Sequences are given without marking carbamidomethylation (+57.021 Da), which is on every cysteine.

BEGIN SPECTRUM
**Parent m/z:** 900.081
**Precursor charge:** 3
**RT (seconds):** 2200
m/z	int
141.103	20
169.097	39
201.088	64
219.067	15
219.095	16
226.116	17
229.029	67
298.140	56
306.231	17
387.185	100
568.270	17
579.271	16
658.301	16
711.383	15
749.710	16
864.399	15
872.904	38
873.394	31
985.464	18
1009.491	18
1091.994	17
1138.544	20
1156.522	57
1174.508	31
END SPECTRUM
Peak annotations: 219.095 is y2 | 387.185 is y4 | 658.301 is y7 | 1174.508 is b12 | 872.904 is b17 2+ | 985.464 is b19 2+ | 1091.994 is b22 2+ | 1156.522 is b23 2+ | 201.088 is y2-H2O | 864.399 is b17-NH3 2+ | 141.103 is PA-CO internal | 169.097 is PA internal | 226.116 is PQ internal | 298.140 is AEP internal | 568.270 is PQAAAE internal
Ranking:
- KAEGAATEEEGTPKESEPQAAAEPAEA (prob. 0.90)
Elemental formula: C111H176N30O48
Theoretical neutral mass: 2697.2253 Da
Intensity explained: 71%
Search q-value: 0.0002
Organism: Homo sapiens
Precursor neutral mass: 2697.221 Da
Residues whose order the peaks leave open: K1-T12, P13-E17, P18-Q19, P24-A25, E26-A27

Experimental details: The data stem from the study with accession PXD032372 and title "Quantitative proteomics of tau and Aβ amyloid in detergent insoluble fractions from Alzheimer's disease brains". The sample was obtained from Homo sapiens. Conditions of this sample: material: frontal cortex; clinical group: Alzheimer's disease. For digestion, Lys-N was used. The spectra come from Orbitrap Eclipse, and fragmentation was by HCD.